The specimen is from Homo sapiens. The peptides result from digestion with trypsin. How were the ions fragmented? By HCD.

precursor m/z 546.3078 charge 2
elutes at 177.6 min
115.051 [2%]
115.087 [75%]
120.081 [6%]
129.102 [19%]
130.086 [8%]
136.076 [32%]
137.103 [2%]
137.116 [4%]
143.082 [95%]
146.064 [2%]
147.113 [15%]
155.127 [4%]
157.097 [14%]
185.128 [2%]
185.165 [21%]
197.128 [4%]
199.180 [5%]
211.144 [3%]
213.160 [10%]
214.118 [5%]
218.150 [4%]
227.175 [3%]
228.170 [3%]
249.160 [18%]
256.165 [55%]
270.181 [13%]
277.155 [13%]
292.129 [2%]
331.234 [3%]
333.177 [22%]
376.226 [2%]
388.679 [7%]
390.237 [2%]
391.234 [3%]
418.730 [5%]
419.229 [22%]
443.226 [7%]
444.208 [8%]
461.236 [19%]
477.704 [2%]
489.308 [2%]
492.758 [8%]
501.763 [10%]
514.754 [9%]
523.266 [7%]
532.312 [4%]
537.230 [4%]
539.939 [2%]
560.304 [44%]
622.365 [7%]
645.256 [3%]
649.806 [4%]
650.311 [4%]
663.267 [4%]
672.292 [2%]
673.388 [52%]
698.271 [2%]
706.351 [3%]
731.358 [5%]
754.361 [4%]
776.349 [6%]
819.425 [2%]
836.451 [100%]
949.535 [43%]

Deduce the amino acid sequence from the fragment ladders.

The precursor's neutral mass is 1090.601 Da, given m/z 546.3078 and charge 2+.

y series, C-terminal residue first, counted from water plus a proton (19.018):
y1 147.113: +128.095 = K
y 333.177: +186.064 = a gap (could be W, or A + D, or E + G, in either order)
y 461.236: +128.059 = Q
y 560.304: +99.068 = V
y 673.388: +113.084 = L/I
y 836.451: +163.063 = Y
y 949.535: +113.084 = L/I
Intact peptide (MH+) less the final y ion: 142.07 = possibly A + A

b ladder as read from the N-terminus, with a proton (1.007) as the base:
b 143.082: +142.075 = possibly A + A
b 256.165: +113.083 = L/I
b 419.229: +163.064 = Y
b 532.312: +113.083 = L/I

Sequence with mass gaps: <142.075>LYLVQ<186.064>K. L stands for leucine or isoleucine, which have the same mass.

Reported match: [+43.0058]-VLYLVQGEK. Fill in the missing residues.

- [+43.0058]-V: calculated 142.074, observed 142.075
- GE: calculated 186.064, observed 186.064
Total: 1090.602 Da calculated, 1090.601 Da from the precursor.

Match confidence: near certain, 99%
What each peak is: [(147.113, "y1"), (333.177, "y3"), (461.236, "y4"), (560.304, "y5"), (673.388, "y6"), (836.451, "y7"), (418.730, "y7++"), (949.535, "y8"), (143.082, "b1"), (256.165, "b2"), (419.229, "b3"), (532.312, "b4"), (129.102, "y1-H2O"), (130.086, "y1-NH3"), (443.226, "y4-H2O"), (444.208, "y4-NH3"), (819.425, "y7-NH3"), (115.087, "a1"), (228.170, "a2"), (391.234, "a3"), (185.165, "int LV-CO"), (213.160, "int LV"), (249.160, "int LY-CO"), (277.155, "int LY"), (376.226, "int YLV"), (390.237, "int LYL"), (489.308, "int LYLV"), (136.076, "immonium Y")]